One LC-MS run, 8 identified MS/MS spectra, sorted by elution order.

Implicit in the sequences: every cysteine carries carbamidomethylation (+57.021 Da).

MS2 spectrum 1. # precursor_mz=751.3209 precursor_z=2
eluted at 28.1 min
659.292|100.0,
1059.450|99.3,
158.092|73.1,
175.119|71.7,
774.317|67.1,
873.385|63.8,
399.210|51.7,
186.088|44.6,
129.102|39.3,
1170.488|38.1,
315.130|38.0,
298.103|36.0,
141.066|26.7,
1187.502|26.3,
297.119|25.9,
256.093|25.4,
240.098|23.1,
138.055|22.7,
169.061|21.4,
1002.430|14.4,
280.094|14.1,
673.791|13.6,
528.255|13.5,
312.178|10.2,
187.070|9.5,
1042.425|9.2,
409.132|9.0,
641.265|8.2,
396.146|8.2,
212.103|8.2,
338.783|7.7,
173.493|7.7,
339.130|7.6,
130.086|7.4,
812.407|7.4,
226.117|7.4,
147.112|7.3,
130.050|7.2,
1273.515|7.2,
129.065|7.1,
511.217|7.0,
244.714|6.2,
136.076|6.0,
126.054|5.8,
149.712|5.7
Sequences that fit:
  NAEQGEVDMESHR, 99%
Molecular formula: C58H92N20O25S | Precursor mass error: +0.6 ppm
Ions assigned:
659.292|100.0 (y5),
1059.450|99.3 (y9),
158.092|73.1 (a2),
175.119|71.7 (y1),
774.317|67.1 (y6),
873.385|63.8 (y7),
399.210|51.7 (y3),
186.088|44.6 (b2),
129.102|39.3 (none),
1170.488|38.1 (y10-17),
315.130|38.0 (b3),
298.103|36.0 (b3-17),
141.066|26.7 (none),
1187.502|26.3 (y10),
297.119|25.9 (b3-18),
256.093|25.4 (none),
240.098|23.1 (none),
138.055|22.7 (none),
169.061|21.4 (b2-17),
1002.430|14.4 (y8),
280.094|14.1 (none),
673.791|13.6 (none),
528.255|13.5 (y4),
312.178|10.2 (y2),
187.070|9.5 (GE internal),
1042.425|9.2 (y9-17),
409.132|9.0 (none),
641.265|8.2 (none),
396.146|8.2 (none),
212.103|8.2 (none),
338.783|7.7 (none),
173.493|7.7 (none),
339.130|7.6 (none),
130.086|7.4 (none),
812.407|7.4 (none),
226.117|7.4 (none),
147.112|7.3 (none),
130.050|7.2 (none),
1273.515|7.2 (none),
129.065|7.1 (none),
511.217|7.0 (none),
244.714|6.2 (none),
136.076|6.0 (none),
126.054|5.8 (none),
149.712|5.7 (none)

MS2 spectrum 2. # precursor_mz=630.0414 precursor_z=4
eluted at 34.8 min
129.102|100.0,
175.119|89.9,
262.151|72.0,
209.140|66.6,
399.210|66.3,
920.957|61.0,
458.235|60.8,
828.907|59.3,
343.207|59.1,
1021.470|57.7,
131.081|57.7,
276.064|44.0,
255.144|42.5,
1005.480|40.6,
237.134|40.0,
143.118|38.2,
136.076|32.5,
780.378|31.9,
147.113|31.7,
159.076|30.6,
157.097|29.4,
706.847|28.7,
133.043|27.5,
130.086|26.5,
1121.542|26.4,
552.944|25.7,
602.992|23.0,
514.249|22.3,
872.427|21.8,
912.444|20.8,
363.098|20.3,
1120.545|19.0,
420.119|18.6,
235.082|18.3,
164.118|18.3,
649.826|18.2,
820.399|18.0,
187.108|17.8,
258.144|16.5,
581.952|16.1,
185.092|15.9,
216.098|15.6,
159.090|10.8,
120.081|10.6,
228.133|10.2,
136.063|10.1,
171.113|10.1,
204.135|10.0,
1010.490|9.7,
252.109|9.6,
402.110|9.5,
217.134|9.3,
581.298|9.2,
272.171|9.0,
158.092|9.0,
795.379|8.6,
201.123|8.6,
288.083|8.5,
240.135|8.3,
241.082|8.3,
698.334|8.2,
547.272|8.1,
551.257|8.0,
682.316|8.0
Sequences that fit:
  SAGSCDVPSPFNHRPGSHLDSHR, 99%
Molecular formula: C104H157N37O35S | Precursor mass error: +0.1 ppm
Ions assigned:
129.102|100.0 (none),
175.119|89.9 (y1),
262.151|72.0 (none),
209.140|66.6 (none),
399.210|66.3 (y3),
920.957|61.0 (y16(2+)),
458.235|60.8 (none),
828.907|59.3 (y14(2+)),
343.207|59.1 (none),
1021.470|57.7 (none),
131.081|57.7 (a2),
276.064|44.0 (none),
255.144|42.5 (none),
1005.480|40.6 (y9),
237.134|40.0 (none),
143.118|38.2 (none),
136.076|32.5 (none),
780.378|31.9 (y13(2+)),
147.113|31.7 (none),
159.076|30.6 (b2),
157.097|29.4 (none),
706.847|28.7 (y12(2+)),
133.043|27.5 (immonium C(cam)),
130.086|26.5 (none),
1121.542|26.4 (none),
552.944|25.7 (y14(3+)),
602.992|23.0 (none),
514.249|22.3 (none),
872.427|21.8 (y15(2+)),
912.444|20.8 (y16-17(2+)),
363.098|20.3 (SCD internal),
1120.545|19.0 (none),
420.119|18.6 (GSCD internal),
235.082|18.3 (none),
164.118|18.3 (none),
649.826|18.2 (y11(2+)),
820.399|18.0 (y14-17(2+)),
187.108|17.8 (none),
258.144|16.5 (none),
581.952|16.1 (y15(3+)),
185.092|15.9 (none),
216.098|15.6 (b3),
159.090|10.8 (none),
120.081|10.6 (immonium F),
228.133|10.2 (none),
136.063|10.1 (none),
171.113|10.1 (none),
204.135|10.0 (none),
1010.490|9.7 (none),
252.109|9.6 (none),
402.110|9.5 (none),
217.134|9.3 (none),
581.298|9.2 (y10(2+)),
272.171|9.0 (none),
158.092|9.0 (y1-17),
795.379|8.6 (none),
201.123|8.6 (none),
288.083|8.5 (none),
240.135|8.3 (none),
241.082|8.3 (none),
698.334|8.2 (y12-17(2+)),
547.272|8.1 (none),
551.257|8.0 (none),
682.316|8.0 (none)

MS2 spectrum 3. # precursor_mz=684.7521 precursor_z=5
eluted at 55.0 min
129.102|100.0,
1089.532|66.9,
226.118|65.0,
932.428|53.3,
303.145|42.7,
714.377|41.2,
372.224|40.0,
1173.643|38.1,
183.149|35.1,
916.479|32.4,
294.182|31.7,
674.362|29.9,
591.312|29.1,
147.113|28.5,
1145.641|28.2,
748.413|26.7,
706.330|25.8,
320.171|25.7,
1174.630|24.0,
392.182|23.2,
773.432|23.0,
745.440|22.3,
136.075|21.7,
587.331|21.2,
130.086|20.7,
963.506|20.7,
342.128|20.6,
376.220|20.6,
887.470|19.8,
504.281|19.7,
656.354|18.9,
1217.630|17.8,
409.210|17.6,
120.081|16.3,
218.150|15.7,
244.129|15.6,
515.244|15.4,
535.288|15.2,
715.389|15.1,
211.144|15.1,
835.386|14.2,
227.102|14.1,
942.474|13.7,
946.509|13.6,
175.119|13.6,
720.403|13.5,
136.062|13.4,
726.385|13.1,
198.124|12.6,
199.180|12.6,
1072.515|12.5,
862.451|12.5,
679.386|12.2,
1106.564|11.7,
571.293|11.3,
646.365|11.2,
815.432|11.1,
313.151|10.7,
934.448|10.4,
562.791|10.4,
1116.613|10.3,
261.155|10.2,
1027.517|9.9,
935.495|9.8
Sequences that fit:
  YRPLGSVNSDKPLTNPRPPSVGGPPEDSGASAAK via the M+1 peak, 90%
Molecular formula: C147H236N44O50
Ions assigned:
129.102|100.0 (y1-18),
1089.532|66.9 (b10),
226.118|65.0 (none),
932.428|53.3 (y10),
303.145|42.7 (b2-17),
714.377|41.2 (b13(2+)),
372.224|40.0 (none),
1173.643|38.1 (none),
183.149|35.1 (PL-28 internal),
916.479|32.4 (none),
294.182|31.7 (none),
674.362|29.9 (b6),
591.312|29.1 (y7),
147.113|28.5 (y1),
1145.641|28.2 (none),
748.413|26.7 (none),
706.330|25.8 (y8),
320.171|25.7 (b2),
1174.630|24.0 (none),
392.182|23.2 (none),
773.432|23.0 (b7),
745.440|22.3 (a7),
136.075|21.7 (immonium Y),
587.331|21.2 (b5),
130.086|20.7 (y1-17),
963.506|20.7 (none),
342.128|20.6 (PED internal),
376.220|20.6 (y4),
887.470|19.8 (b8),
504.281|19.7 (y6),
656.354|18.9 (b6-18),
1217.630|17.8 (b11),
409.210|17.6 (none),
120.081|16.3 (none),
218.150|15.7 (y2),
244.129|15.6 (y6-17(2+)),
515.244|15.4 (y11(2+)),
535.288|15.2 (none),
715.389|15.1 (none),
211.144|15.1 (PL internal),
835.386|14.2 (y9),
227.102|14.1 (PE internal),
942.474|13.7 (none),
946.509|13.6 (none),
175.119|13.6 (none),
720.403|13.5 (none),
136.062|13.4 (none),
726.385|13.1 (b20(3+)),
198.124|12.6 (none),
199.180|12.6 (none),
1072.515|12.5 (b10-17),
862.451|12.5 (none),
679.386|12.2 (PLTNPR internal),
1106.564|11.7 (none),
571.293|11.3 (none),
646.365|11.2 (a6),
815.432|11.1 (none),
313.151|10.7 (TNP internal),
934.448|10.4 (none),
562.791|10.4 (none),
1116.613|10.3 (none),
261.155|10.2 (none),
1027.517|9.9 (none),
935.495|9.8 (none)

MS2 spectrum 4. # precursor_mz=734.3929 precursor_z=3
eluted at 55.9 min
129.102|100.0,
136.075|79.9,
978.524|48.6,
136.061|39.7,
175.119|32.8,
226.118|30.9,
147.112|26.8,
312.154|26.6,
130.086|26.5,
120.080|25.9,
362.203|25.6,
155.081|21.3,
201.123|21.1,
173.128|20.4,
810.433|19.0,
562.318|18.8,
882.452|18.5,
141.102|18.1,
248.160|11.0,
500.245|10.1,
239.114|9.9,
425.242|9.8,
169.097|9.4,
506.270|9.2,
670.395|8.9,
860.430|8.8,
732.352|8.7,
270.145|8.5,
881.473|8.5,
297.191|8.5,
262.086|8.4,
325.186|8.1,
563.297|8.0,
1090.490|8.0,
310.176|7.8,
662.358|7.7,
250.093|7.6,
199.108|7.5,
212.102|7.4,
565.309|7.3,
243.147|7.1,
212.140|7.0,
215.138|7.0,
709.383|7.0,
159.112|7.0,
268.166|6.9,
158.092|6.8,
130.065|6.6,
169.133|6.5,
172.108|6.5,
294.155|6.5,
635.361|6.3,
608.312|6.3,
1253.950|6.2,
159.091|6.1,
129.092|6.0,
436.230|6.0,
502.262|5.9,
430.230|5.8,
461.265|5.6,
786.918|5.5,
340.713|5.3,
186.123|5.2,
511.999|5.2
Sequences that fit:
  YGPGLTHGVVNKPATFTVNTK, 99%
Molecular formula: C100H157N27O29 | Precursor mass error: -3.3 ppm
Ions assigned:
129.102|100.0 (y1-18),
136.075|79.9 (immonium Y),
978.524|48.6 (y9),
136.061|39.7 (none),
175.119|32.8 (none),
226.118|30.9 (none),
147.112|26.8 (y1),
312.154|26.6 (none),
130.086|26.5 (y1-17),
120.080|25.9 (immonium F),
362.203|25.6 (y3),
155.081|21.3 (none),
201.123|21.1 (none),
173.128|20.4 (none),
810.433|19.0 (y7),
562.318|18.8 (y5),
882.452|18.5 (b9),
141.102|18.1 (none),
248.160|11.0 (y2),
500.245|10.1 (none),
239.114|9.9 (none),
425.242|9.8 (none),
169.097|9.4 (none),
506.270|9.2 (PGLTH internal),
670.395|8.9 (none),
860.430|8.8 (none),
732.352|8.7 (none),
270.145|8.5 (PAT internal),
881.473|8.5 (y8),
297.191|8.5 (KPA internal),
262.086|8.4 (none),
325.186|8.1 (GPGL internal),
563.297|8.0 (none),
1090.490|8.0 (none),
310.176|7.8 (none),
662.358|7.7 (none),
250.093|7.6 (none),
199.108|7.5 (none),
212.102|7.4 (GPG internal),
565.309|7.3 (none),
243.147|7.1 (none),
212.140|7.0 (none),
215.138|7.0 (none),
709.383|7.0 (y6),
159.112|7.0 (none),
268.166|6.9 (PGL internal),
158.092|6.8 (none),
130.065|6.6 (none),
169.133|6.5 (none),
172.108|6.5 (none),
294.155|6.5 (HGV internal),
635.361|6.3 (none),
608.312|6.3 (none),
1253.950|6.2 (none),
159.091|6.1 (none),
129.092|6.0 (none),
436.230|6.0 (none),
502.262|5.9 (none),
430.230|5.8 (none),
461.265|5.6 (y4),
786.918|5.5 (none),
340.713|5.3 (none),
186.123|5.2 (none),
511.999|5.2 (none)

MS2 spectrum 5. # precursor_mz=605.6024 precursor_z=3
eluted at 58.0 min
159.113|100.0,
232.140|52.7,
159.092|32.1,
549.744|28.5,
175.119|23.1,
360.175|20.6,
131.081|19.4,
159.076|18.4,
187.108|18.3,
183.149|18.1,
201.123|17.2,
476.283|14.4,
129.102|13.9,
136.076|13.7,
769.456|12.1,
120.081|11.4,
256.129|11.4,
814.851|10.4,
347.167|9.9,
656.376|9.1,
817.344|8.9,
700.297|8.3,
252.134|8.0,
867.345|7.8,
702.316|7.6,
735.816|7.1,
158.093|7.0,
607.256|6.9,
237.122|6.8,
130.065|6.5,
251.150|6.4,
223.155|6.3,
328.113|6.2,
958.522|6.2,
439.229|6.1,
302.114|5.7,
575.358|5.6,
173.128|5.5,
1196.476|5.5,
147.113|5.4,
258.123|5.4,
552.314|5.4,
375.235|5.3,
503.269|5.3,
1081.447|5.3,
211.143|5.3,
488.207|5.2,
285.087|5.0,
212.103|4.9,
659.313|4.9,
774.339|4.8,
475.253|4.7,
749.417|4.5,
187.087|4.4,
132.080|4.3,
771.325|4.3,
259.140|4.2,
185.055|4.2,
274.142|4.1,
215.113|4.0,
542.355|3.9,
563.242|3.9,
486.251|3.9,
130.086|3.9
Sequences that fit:
  SVSAAWDTYDTDRDGR, 99%
Molecular formula: C75H111N23O30 | Precursor mass error: -0.7 ppm
Ions assigned:
159.113|100.0 (a2),
232.140|52.7 (y2),
159.092|32.1 (immonium W),
549.744|28.5 (y9(2+)),
175.119|23.1 (y1),
360.175|20.6 (y6(2+)),
131.081|19.4 (SA-28 internal),
159.076|18.4 (SA internal),
187.108|18.3 (b2),
183.149|18.1 (none),
201.123|17.2 (none),
476.283|14.4 (none),
129.102|13.9 (none),
136.076|13.7 (immonium Y),
769.456|12.1 (none),
120.081|11.4 (none),
256.129|11.4 (b3-18),
814.851|10.4 (y14(2+)),
347.167|9.9 (y3),
656.376|9.1 (none),
817.344|8.9 (y7-17),
700.297|8.3 (y11(2+)),
252.134|8.0 (none),
867.345|7.8 (none),
702.316|7.6 (y6-17),
735.816|7.1 (y12(2+)),
158.093|7.0 (y1-17),
607.256|6.9 (y10(2+)),
237.122|6.8 (none),
130.065|6.5 (none),
251.150|6.4 (none),
223.155|6.3 (none),
328.113|6.2 (none),
958.522|6.2 (none),
439.229|6.1 (none),
302.114|5.7 (WD internal),
575.358|5.6 (none),
173.128|5.5 (none),
1196.476|5.5 (y10-17),
147.113|5.4 (none),
258.123|5.4 (AW internal),
552.314|5.4 (none),
375.235|5.3 (none),
503.269|5.3 (y4),
1081.447|5.3 (y9-17),
211.143|5.3 (none),
488.207|5.2 (DTDR internal),
285.087|5.0 (none),
212.103|4.9 (none),
659.313|4.9 (none),
774.339|4.8 (none),
475.253|4.7 (none),
749.417|4.5 (none),
187.087|4.4 (none),
132.080|4.3 (none),
771.325|4.3 (none),
259.140|4.2 (none),
185.055|4.2 (none),
274.142|4.1 (b3),
215.113|4.0 (y2-17),
542.355|3.9 (none),
563.242|3.9 (none),
486.251|3.9 (none),
130.086|3.9 (none)

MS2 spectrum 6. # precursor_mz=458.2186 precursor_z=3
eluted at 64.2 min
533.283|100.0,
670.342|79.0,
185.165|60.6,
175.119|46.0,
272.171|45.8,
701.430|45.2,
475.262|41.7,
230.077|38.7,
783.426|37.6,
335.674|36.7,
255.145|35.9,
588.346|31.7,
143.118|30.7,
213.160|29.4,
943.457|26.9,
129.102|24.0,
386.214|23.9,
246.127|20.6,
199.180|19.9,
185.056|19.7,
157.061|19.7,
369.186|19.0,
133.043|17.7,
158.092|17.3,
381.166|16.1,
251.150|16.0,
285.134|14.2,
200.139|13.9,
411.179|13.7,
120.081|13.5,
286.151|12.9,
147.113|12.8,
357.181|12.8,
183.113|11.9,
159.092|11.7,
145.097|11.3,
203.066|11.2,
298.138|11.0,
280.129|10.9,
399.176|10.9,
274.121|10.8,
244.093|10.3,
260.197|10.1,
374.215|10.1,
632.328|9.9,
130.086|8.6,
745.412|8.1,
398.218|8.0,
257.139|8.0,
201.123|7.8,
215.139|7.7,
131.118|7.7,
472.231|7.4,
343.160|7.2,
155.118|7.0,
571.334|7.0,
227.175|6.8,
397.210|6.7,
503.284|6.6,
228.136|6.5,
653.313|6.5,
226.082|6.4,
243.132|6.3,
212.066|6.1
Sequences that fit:
  SN[+0.9840]NLCLHFNPR, 90%
  SNN[+0.9840]LCLHFNPR, 10%
Molecular formula: C58H89N19O18S | Precursor mass error: -1.0 ppm
Ions assigned, taking the likeliest candidate:
533.283|100.0 (y4),
670.342|79.0 (y5),
185.165|60.6 (none),
175.119|46.0 (y1),
272.171|45.8 (y2),
701.430|45.2 (none),
475.262|41.7 (none),
230.077|38.7 (N[+0.9840]N internal),
783.426|37.6 (y6),
335.674|36.7 (y5(2+)),
255.145|35.9 (y2-17),
588.346|31.7 (none),
143.118|30.7 (none),
213.160|29.4 (none),
943.457|26.9 (y7),
129.102|24.0 (none),
386.214|23.9 (y3),
246.127|20.6 (LC-28 internal),
199.180|19.9 (none),
185.056|19.7 (b2-18),
157.061|19.7 (none),
369.186|19.0 (y3-17),
133.043|17.7 (immonium C(cam)),
158.092|17.3 (y1-17),
381.166|16.1 (none),
251.150|16.0 (LH internal),
285.134|14.2 (HF internal),
200.139|13.9 (NL-28 internal),
411.179|13.7 (CLH internal),
120.081|13.5 (immonium F),
286.151|12.9 (none),
147.113|12.8 (none),
357.181|12.8 (none),
183.113|11.9 (none),
159.092|11.7 (none),
145.097|11.3 (none),
203.066|11.2 (b2),
298.138|11.0 (none),
280.129|10.9 (none),
399.176|10.9 (HFN internal),
274.121|10.8 (LC internal),
244.093|10.3 (none),
260.197|10.1 (none),
374.215|10.1 (none),
632.328|9.9 (none),
130.086|8.6 (none),
745.412|8.1 (none),
398.218|8.0 (LHF internal),
257.139|8.0 (HF-28 internal),
201.123|7.8 (none),
215.139|7.7 (none),
131.118|7.7 (none),
472.231|7.4 (y7(2+)),
343.160|7.2 (N[+0.9840]NL internal),
155.118|7.0 (none),
571.334|7.0 (none),
227.175|6.8 (none),
397.210|6.7 (none),
503.284|6.6 (none),
228.136|6.5 (NL internal),
653.313|6.5 (y5-17),
226.082|6.4 (none),
243.132|6.3 (none),
212.066|6.1 (none)

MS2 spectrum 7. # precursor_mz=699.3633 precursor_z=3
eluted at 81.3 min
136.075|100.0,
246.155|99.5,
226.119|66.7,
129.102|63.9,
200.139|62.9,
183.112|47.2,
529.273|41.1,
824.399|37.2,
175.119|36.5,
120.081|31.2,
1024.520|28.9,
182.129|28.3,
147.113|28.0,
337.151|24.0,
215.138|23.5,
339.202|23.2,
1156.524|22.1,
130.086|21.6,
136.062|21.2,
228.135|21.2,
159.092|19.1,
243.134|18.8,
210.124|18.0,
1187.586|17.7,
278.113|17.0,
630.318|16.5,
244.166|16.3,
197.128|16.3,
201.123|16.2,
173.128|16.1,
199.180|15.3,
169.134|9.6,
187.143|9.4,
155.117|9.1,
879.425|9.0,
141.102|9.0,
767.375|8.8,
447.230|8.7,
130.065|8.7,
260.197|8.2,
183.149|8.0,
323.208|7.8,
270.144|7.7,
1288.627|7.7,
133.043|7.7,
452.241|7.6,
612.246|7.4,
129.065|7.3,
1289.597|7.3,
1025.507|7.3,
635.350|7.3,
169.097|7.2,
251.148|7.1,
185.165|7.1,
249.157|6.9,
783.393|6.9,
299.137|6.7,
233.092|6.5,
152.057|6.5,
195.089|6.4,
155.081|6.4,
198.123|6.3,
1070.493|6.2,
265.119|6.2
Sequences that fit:
  QVLEPQLTYSIGHTPADAR, 99%
Molecular formula: C92H146N26O30 | Precursor mass error: -0.8 ppm
Ions assigned:
136.075|100.0 (immonium Y),
246.155|99.5 (y2),
226.119|66.7 (none),
129.102|63.9 (none),
200.139|62.9 (a2),
183.112|47.2 (none),
529.273|41.1 (y5),
824.399|37.2 (y8),
175.119|36.5 (y1),
120.081|31.2 (none),
1024.520|28.9 (y10),
182.129|28.3 (none),
147.113|28.0 (none),
337.151|24.0 (none),
215.138|23.5 (none),
339.202|23.2 (PQL internal),
1156.524|22.1 (none),
130.086|21.6 (none),
136.062|21.2 (none),
228.135|21.2 (b2),
159.092|19.1 (none),
243.134|18.8 (none),
210.124|18.0 (b2-18),
1187.586|17.7 (y11),
278.113|17.0 (none),
630.318|16.5 (y6),
244.166|16.3 (none),
197.128|16.3 (none),
201.123|16.2 (none),
173.128|16.1 (none),
199.180|15.3 (none),
169.134|9.6 (none),
187.143|9.4 (none),
155.117|9.1 (none),
879.425|9.0 (none),
141.102|9.0 (none),
767.375|8.8 (y7),
447.230|8.7 (none),
130.065|8.7 (none),
260.197|8.2 (none),
183.149|8.0 (none),
323.208|7.8 (b3-18),
270.144|7.7 (TPA internal),
1288.627|7.7 (y12),
133.043|7.7 (none),
452.241|7.6 (none),
612.246|7.4 (none),
129.065|7.3 (none),
1289.597|7.3 (none),
1025.507|7.3 (none),
635.350|7.3 (none),
169.097|7.2 (none),
251.148|7.1 (none),
185.165|7.1 (none),
249.157|6.9 (none),
783.393|6.9 (none),
299.137|6.7 (none),
233.092|6.5 (none),
152.057|6.5 (none),
195.089|6.4 (none),
155.081|6.4 (none),
198.123|6.3 (none),
1070.493|6.2 (none),
265.119|6.2 (none)

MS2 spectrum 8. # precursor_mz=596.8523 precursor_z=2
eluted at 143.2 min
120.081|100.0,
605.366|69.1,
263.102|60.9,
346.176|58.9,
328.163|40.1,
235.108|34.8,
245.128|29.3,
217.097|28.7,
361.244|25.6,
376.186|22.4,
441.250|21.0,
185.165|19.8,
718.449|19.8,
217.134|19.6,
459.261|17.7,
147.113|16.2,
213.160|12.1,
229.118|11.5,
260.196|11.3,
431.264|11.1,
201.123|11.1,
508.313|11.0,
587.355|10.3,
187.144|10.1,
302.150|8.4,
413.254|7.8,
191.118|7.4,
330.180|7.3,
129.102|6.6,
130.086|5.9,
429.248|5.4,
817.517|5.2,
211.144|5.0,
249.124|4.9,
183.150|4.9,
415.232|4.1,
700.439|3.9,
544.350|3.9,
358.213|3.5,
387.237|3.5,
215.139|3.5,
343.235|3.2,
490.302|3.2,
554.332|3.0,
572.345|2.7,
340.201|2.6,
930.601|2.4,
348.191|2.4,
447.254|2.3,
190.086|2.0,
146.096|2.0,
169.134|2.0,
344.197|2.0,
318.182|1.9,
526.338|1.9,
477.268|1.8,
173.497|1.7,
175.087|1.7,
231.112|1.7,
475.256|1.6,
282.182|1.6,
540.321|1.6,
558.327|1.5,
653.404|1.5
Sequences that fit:
  FDLVIPFTIK, 99%
Molecular formula: C60H93N11O14 | Precursor mass error: -0.3 ppm
Ions assigned:
120.081|100.0 (immonium F),
605.366|69.1 (y5),
263.102|60.9 (b2),
346.176|58.9 (PFT internal),
328.163|40.1 (PFT-18 internal),
235.108|34.8 (a2),
245.128|29.3 (PF internal),
217.097|28.7 (none),
361.244|25.6 (y3),
376.186|22.4 (b3),
441.250|21.0 (none),
185.165|19.8 (LV-28 internal),
718.449|19.8 (y6),
217.134|19.6 (PF-28 internal),
459.261|17.7 (IPFT internal),
147.113|16.2 (y1),
213.160|12.1 (LV internal),
229.118|11.5 (DL internal),
260.196|11.3 (y2),
431.264|11.1 (none),
201.123|11.1 (DL-28 internal),
508.313|11.0 (y4),
587.355|10.3 (y5-18),
187.144|10.1 (TI-28 internal),
302.150|8.4 (none),
413.254|7.8 (none),
191.118|7.4 (none),
330.180|7.3 (none),
129.102|6.6 (y1-18),
130.086|5.9 (y1-17),
429.248|5.4 (none),
817.517|5.2 (y7),
211.144|5.0 (IP internal),
249.124|4.9 (FT internal),
183.150|4.9 (IP-28 internal),
415.232|4.1 (none),
700.439|3.9 (y6-18),
544.350|3.9 (none),
358.213|3.5 (IPF internal),
387.237|3.5 (none),
215.139|3.5 (TI internal),
343.235|3.2 (y3-18),
490.302|3.2 (y4-18),
554.332|3.0 (none),
572.345|2.7 (none),
340.201|2.6 (none),
930.601|2.4 (y8),
348.191|2.4 (a3),
447.254|2.3 (none),
190.086|2.0 (none),
146.096|2.0 (none),
169.134|2.0 (none),
344.197|2.0 (none),
318.182|1.9 (none),
526.338|1.9 (none),
477.268|1.8 (none),
173.497|1.7 (none),
175.087|1.7 (none),
231.112|1.7 (FT-18 internal),
475.256|1.6 (b4),
282.182|1.6 (none),
540.321|1.6 (none),
558.327|1.5 (none),
653.404|1.5 (none)

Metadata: The analysed material came from Homo sapiens. Quiescent primary human fibroblasts were switched to isotopically labeled amino acid medium to check that the precursor amino acid pool is fully labeled before the first time point of a protein turnover study. Wild-type cells were collected at several times after the switch to follow the isotopic labeling of peptides. Confluent quiescent fibroblasts switched to labeled medium; cell pellets lysed, reduced, alkylated, acetone-precipitated and trypsin-digested; nano-LC-MS/MS in data-dependent mode on a Q Exactive, analysis of isotopic envelopes and label incorporation. Experimental condition: strain: primary fibroblasts; material: cell pellet; genotype: wild type; time: 0 days of labeling; growth state: confluent quiescent. Note that fragmentation was by HCD.